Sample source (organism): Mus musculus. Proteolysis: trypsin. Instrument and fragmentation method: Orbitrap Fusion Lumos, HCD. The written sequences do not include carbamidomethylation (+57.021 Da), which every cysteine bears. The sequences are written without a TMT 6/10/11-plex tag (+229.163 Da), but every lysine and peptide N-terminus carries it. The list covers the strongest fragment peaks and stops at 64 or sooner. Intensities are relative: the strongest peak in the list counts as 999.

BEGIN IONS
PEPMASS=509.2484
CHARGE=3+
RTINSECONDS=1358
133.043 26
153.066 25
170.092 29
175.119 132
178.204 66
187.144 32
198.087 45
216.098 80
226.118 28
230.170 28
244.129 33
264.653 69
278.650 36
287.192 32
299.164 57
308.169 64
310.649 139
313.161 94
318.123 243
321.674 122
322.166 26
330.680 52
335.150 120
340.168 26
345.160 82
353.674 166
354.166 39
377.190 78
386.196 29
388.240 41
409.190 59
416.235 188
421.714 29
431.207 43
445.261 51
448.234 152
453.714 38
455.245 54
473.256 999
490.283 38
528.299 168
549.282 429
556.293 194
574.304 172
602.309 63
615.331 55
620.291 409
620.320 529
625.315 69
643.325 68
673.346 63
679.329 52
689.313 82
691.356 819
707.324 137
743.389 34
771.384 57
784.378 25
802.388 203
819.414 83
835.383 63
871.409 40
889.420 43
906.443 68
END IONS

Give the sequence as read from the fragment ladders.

Given a precursor m/z of 509.2484 and a charge of 3+, the neutral mass equals 1524.723 Da.

Reading the y ions from the C-terminus, with water plus a proton (19.018) as the start:
y1 175.119: +156.101 = R
y2 335.150: +160.031 = C(+57.02)
y3 448.234: +113.084 = L/I
y4 549.282: +101.048 = T
y5 620.320: +71.038 = A
y6 691.356: +71.036 = A
y7 819.414: +128.058 = Q
y8 906.443: +87.029 = S
Step from the last y ion to MH+: 619.29 = an unread stretch

b ladder, read from the N-terminal end, beginning with a proton (1.007):
b1 287.192: +286.185 = G with the terminal +229.16
b2 416.235: +129.043 = E
b3 473.256: +57.021 = G
b4 620.291: +147.035 = M(+15.99)
b5 707.324: +87.033 = S
b6 835.383: +128.059 = Q

Match = GEGM(+15.99)SQAATICR, mass (calc.) = 1524.723 Da. These steps cannot tell L from I.

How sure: 99%
Peak assignments:
imm(C(cam))	133.043
y1+	175.119
internal-SQ-H2O	198.087
internal-SQ	216.098
internal-AAT-H2O	226.118
cleaved tag	230.170
internal-AAT	244.129
b1+	287.192
y2-NH3+	318.123
y2+	335.150
a2+	388.240
b2+	416.235
y3-NH3+	431.207
a3+	445.261
y3+	448.234
b3-H2O+	455.245
b3+	473.256
y4+	549.282
b4-CH4SO+	556.293
y5-H2O+	602.309
b4+	620.291
y5+	620.320
b5-CH4SO+	643.325
y6-H2O+	673.346
a5+	679.329
b5-H2O+	689.313
y6+	691.356
b5+	707.324
b6-CH4SO+	771.384
y7-NH3+	802.388
y7+	819.414
b6+	835.383
y8-NH3+	889.420
y8+	906.443